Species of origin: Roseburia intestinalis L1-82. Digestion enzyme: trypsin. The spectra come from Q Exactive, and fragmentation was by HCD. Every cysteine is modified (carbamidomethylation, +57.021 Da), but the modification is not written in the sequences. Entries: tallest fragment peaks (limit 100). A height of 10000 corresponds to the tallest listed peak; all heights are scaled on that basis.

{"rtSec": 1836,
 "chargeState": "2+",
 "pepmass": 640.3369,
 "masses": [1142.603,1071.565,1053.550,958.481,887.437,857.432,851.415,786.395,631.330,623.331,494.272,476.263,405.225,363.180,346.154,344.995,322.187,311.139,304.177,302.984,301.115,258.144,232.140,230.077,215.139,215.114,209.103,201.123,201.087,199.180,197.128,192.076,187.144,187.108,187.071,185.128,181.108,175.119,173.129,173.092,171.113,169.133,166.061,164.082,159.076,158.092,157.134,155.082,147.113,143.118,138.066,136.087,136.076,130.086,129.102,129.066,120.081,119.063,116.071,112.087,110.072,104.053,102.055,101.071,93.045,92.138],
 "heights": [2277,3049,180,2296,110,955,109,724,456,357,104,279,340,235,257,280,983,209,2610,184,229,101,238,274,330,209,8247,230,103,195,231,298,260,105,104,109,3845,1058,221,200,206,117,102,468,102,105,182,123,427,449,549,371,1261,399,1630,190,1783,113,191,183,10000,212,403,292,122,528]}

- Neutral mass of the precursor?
  The value is 1278.659 Da, the product of (m/z − 1.00728) and 2.

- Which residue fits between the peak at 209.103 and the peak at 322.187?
  Gap: 113.084 | Match: leucine or isoleucine (L/I) | Residue mass: 113.084

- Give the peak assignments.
  175.12 y1 +R, 232.14 y2 +G, 363.18 y3 +M, 476.26 y4 +I, 623.33 y5 +F, 786.40 y6 +Y, 857.43 y7 +A, 958.48 y8 +T, 1071.57 y9 +I, 1142.60 y10 +A, 209.10 b2 +HA, 322.19 b3 +I, 494.27 b5 +TA, 158.09 y1-NH3, 215.11 y2-NH3, 346.15 y3-NH3, 1053.55 y9-H2O, 304.18 b3-H2O, 405.23 b4-H2O, 181.11 a2, 631.33 parent-H2O++, 155.08 int TA-H2O, 157.13 int AI-CO, 173.09 int TA, 185.13 int AI, 187.14 int IT-CO, 197.13 int IT-H2O, 215.14 int IT, 311.14 int YF, 104.05 imm(M), 110.07 imm(H), 112.09 imm(R-NH3), 120.08 imm(F), 136.08 imm(Y)

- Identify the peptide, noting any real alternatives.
  HAITAYFIMGR, near certain

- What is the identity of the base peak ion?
  Assignment for m/z 110.072: imm(H), i.e. the immonium ion of histidine.

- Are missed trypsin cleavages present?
  No missed cleavages.